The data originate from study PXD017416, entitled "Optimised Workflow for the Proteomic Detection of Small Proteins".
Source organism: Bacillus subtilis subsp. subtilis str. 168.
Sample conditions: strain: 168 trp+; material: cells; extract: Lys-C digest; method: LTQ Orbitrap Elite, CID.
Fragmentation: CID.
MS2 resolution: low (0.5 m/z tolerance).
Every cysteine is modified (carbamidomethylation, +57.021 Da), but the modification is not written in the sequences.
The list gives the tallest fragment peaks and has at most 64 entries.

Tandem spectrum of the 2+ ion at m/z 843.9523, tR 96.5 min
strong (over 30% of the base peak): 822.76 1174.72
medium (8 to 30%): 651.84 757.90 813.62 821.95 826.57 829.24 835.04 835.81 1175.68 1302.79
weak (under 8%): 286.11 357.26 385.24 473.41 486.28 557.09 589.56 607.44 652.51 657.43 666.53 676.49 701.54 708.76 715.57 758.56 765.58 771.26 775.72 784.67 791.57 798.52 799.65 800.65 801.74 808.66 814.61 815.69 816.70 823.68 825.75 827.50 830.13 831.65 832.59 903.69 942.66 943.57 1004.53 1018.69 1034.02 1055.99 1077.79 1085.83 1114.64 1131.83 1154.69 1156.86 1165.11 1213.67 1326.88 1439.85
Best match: [Carbamyl]-EIVKPMDEEVIITK, probability 0.85
PTMs: carbamylation on the N-terminus
Theoretical neutral mass: 1685.8910 Da
Backbone bonds with an ion: 9 of 13
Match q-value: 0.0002
Neutral mass: 1685.890 Da
Annotated peaks: b2 286.11, a3 357.26, b3 385.24, y11++ 651.84, y12++ 701.54, y13++ 757.90, y7-H2O 813.62, y7 831.65, y7 iso1 832.59, precursor-H2O++ 835.04, b9 1114.64, y10 1174.72, y10 iso1 1175.68, b10 1213.67, y11 1302.79, b11 1326.88, b12 1439.85